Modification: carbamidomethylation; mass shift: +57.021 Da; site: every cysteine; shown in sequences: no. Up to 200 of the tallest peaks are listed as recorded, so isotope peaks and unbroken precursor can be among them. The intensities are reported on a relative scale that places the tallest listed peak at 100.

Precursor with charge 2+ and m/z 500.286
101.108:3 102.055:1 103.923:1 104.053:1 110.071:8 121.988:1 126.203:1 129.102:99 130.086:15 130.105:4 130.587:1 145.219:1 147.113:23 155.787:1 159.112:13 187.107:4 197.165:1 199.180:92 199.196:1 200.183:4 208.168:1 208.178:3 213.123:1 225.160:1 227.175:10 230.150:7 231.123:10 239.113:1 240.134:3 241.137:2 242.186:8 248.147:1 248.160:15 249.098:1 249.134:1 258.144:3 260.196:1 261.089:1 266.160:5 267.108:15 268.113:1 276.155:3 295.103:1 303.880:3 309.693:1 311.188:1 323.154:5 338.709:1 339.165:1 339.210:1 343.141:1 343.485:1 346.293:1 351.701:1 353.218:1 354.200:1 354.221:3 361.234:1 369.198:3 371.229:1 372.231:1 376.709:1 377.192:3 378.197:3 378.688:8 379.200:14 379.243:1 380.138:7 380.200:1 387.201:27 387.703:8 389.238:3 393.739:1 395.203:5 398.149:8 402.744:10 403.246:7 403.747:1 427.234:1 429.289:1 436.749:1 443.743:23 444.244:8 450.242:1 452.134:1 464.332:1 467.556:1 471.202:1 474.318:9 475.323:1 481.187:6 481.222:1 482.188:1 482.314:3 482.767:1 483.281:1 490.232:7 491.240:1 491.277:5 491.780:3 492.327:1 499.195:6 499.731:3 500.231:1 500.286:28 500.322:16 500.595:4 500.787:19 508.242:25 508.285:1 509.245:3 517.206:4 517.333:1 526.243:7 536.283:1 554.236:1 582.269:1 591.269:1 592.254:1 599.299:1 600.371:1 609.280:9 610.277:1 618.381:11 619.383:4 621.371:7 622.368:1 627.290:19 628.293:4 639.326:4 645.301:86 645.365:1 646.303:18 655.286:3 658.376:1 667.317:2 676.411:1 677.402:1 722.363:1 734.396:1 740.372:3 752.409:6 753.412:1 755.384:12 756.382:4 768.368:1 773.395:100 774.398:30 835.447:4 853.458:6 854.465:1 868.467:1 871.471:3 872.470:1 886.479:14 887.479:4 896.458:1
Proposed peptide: LIKHEMTK (confidence 0.99)
PTMs: none; Molecular formula: C44H78N12O12S; Protein match: Mitochondrial pyruvate carrier 1 (MPC1, Q9Y5U8); Species: Homo sapiens; Measured neutral mass: 998.557 Da
Peaks accounted for:
101.108  imm K
102.055  imm E
104.053  imm M
110.071  imm H
129.102  y(1)-18
130.086  y(1)-17
130.105  y(1)-18 iso1
147.113  y(1)
199.180  a(2)
200.183  a(2) iso1
227.175  b(2)
230.150  y(2)-18
239.113  internal HE-28
242.186  internal IK
248.160  y(2)
249.098  internal HE-18
261.089  internal EM
266.160  internal KH
267.108  internal HE
268.113  internal HE iso1
311.188  b(5)^2
323.154  y(5)^2
376.709  b(6)^2
377.192  internal KHE-18
378.197  y(6)-18^2
378.688  y(6)-17^2
379.200  y(3)
379.243  internal IKH
380.138  internal HEM-18
380.200  y(3) iso1
387.201  y(6)^2
387.703  y(6)^2 iso1
395.203  internal KHE
398.149  internal HEM
427.234  b(7)^2
443.743  y(7)^2
444.244  y(7)^2 iso1
464.332  a(4)
474.318  b(4)-18
475.323  b(4)-18 iso1
490.232  y(4)-18
491.240  y(4)-18 iso1
491.277  p-18^2
491.780  p-18^2 iso1
492.327  b(4)
499.195  internal HEMT
500.286  p^2
500.787  p^2 iso1
508.242  y(4)
508.285  internal IKHE
509.245  y(4) iso1
526.243  internal KHEM
621.371  b(5)
627.290  y(5)-18
628.293  y(5)-18 iso1
645.301  y(5)
646.303  y(5) iso1
734.396  b(6)-18
752.409  b(6)
753.412  b(6) iso1
755.384  y(6)-18
756.382  y(6)-18 iso1
773.395  y(6)
774.398  y(6) iso1
835.447  b(7)-18
853.458  b(7)
854.465  b(7) iso1
868.467  y(7)-18
886.479  y(7)
887.479  y(7) iso1

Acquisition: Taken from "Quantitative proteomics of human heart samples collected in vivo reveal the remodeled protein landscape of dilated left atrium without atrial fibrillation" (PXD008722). Organism of origin: Homo sapiens. The sample: material: right atrium biopsy; clinical group: mitral valve regurgitation; fraction: 12. Protease used: trypsin. Spectra were acquired by HCD fragmentation; the instrument was Q Exactive.